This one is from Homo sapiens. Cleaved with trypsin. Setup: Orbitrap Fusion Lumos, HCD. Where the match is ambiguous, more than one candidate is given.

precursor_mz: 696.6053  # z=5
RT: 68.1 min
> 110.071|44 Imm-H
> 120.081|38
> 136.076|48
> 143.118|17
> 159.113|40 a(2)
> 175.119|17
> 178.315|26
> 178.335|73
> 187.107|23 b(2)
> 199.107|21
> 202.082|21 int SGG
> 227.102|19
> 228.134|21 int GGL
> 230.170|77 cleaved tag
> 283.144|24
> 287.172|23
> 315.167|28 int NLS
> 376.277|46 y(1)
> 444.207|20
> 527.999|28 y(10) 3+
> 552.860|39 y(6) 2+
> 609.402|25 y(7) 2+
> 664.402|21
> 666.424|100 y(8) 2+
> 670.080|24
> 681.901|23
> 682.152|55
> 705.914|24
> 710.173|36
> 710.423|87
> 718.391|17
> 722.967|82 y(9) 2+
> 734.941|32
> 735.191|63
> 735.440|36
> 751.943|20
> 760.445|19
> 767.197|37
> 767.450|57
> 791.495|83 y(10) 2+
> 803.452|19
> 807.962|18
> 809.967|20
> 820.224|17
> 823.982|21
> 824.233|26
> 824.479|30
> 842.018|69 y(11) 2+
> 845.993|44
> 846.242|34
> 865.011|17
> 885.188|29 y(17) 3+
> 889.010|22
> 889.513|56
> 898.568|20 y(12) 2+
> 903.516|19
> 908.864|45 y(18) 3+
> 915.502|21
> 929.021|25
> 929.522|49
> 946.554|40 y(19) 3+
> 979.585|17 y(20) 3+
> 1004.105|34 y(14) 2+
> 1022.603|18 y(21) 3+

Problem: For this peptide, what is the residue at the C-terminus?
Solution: Lysine, symbol K.

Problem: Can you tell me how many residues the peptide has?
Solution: A total of 26 residues.

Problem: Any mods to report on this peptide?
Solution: Yes. Reportable: a TMT 6/10/11-plex tag on K11, carbamidomethylation on C12, a TMT 6/10/11-plex tag on K24 and a TMT 6/10/11-plex tag on K26.

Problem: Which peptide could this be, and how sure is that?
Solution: VSGGLEVLAEK[TMT6plex]C[Carbamidomethyl]PNLTHLNLSGNK[TMT6plex]IK[TMT6plex] [99%]

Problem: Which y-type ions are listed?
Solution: y1, y6, y7, y8, y9, y10, y11, y12, y14, y17, y18, y19, y20 and y21.

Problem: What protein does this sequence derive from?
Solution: Acidic leucine-rich nuclear phosphoprotein 32 family member A (ANP32A, P39687), residues 76 to 101.